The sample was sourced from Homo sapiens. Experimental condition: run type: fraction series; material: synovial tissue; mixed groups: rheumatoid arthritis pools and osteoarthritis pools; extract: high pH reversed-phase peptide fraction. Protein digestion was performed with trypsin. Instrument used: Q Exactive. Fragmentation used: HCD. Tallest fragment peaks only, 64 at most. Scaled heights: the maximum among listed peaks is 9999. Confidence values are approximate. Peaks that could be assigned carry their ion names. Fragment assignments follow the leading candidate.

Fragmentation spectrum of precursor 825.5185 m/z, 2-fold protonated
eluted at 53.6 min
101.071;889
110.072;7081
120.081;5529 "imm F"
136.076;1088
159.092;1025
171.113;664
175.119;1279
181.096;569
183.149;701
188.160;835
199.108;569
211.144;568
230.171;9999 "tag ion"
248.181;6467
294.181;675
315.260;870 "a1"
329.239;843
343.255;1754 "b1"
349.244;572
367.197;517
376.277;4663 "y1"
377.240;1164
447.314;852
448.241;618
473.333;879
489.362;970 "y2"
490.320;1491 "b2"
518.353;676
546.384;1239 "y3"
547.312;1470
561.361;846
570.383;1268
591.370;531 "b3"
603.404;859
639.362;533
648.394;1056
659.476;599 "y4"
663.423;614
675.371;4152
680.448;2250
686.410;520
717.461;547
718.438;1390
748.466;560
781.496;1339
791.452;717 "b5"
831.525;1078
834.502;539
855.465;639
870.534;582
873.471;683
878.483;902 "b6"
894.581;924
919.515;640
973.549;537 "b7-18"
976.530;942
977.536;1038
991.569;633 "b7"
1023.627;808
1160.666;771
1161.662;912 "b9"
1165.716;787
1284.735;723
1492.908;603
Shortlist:
#1 [TMT6plex]-LFTAESLIGLK[TMT6plex] (confident, 99%)
PTMs: a TMT 6/10/11-plex tag on the N-terminus and a TMT 6/10/11-plex tag on K11
Elemental formula: C72[13C]8H134N14[15N]2O20
Calculated monoisotopic mass: 1649.0169 Da
Bonds covered: 9 of 10
Source protein: Coatomer subunit delta (ARCN1, P48444)
Location: 337-347
Neutral mass: 1649.022 Da